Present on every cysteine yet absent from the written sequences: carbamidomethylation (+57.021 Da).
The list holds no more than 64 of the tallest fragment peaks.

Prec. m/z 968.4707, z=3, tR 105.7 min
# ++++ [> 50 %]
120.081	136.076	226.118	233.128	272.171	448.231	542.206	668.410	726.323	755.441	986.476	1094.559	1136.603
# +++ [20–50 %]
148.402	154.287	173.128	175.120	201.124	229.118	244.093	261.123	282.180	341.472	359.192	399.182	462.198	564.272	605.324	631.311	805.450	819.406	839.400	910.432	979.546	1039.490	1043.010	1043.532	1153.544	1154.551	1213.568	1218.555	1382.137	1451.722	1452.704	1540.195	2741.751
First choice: QDSIDLFLGNYSVDELDSHSPLSVPR
Assignment confidence: 90%
Mods: none
Chemical formula: C127H195N33O45
Precursor error: -2.8 ppm
Bonds covered: 11 of 25
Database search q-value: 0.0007
From protein: Phosphatidylinositol-3-phosphatase SAC1 (Sacm1l, Q9ES21)
Residues: 492-517
Protein's organism: Rattus norvegicus
Neutral mass: 2902.390 Da
Order not shown by the fragments: Q1-D2, S3-F7, G9-Y11, S12-V13, D14-L16, S18-H19, P21-V24
Peak assignments:
120.081  immonium F
136.076  immonium Y
175.120  y1
244.093  b2
272.171  y2
542.206  b5-NH3
668.410  y6
755.441  y7
819.406  y15^2
979.546  y9
986.476  y18^2
1043.010  y19^2
1094.559  y10
1451.722  y13
1452.704  b13

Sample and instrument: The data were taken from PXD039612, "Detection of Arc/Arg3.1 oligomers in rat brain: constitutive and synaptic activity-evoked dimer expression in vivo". Source species: Rattus norvegicus. enzyme=trypsin. Acquisition details: instrument Orbitrap Exploris 480, fragmentation HCD.